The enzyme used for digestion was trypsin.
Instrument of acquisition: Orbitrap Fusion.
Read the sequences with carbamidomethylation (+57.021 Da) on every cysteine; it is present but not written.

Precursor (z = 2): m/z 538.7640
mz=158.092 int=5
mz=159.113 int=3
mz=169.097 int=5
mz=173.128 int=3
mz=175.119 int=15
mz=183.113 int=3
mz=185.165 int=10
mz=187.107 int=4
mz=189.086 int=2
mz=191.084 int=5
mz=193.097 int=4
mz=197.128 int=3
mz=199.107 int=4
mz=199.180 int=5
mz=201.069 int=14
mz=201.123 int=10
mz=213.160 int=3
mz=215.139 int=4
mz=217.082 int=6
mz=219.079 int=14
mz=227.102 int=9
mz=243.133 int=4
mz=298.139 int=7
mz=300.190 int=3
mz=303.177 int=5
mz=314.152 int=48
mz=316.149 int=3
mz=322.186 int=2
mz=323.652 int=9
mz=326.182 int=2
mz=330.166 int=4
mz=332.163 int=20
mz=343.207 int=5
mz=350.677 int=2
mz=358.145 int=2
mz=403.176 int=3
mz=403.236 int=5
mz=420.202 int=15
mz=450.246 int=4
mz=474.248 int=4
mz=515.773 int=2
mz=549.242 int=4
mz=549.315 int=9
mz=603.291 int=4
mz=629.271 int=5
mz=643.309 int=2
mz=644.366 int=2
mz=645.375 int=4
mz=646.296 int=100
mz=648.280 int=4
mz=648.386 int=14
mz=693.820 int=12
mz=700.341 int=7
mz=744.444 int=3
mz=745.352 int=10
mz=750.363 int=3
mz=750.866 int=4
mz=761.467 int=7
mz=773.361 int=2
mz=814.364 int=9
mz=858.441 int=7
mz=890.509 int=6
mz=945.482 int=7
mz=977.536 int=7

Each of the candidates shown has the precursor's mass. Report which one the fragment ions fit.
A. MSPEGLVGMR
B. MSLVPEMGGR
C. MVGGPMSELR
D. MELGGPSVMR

Select B (MSLVPEMGGR). b and y ion matches: 4 for A, 9 for B, 2 for C and 2 for D.

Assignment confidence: 0.99
Peaks accounted for:
- y1-NH3, 158.092
- int SL-CO, 173.128
- y1, 175.119
- int SL-H2O, 183.113
- int LV-CO, 185.165
- a2, 191.084
- int VP, 197.128
- int PE-CO, 199.107
- b2-H2O, 201.069
- int SL, 201.123
- int LV, 213.160
- b2, 219.079
- int PE, 227.102
- int SLV, 300.190
- b3-H2O, 314.152
- y6^2+, 323.652
- b3, 332.163
- int PEM, 358.145
- y4-NH3, 403.176
- y4, 420.202
- y5, 549.242
- y6-NH3, 629.271
- y6, 646.296
- y8, 858.441
- y9, 945.482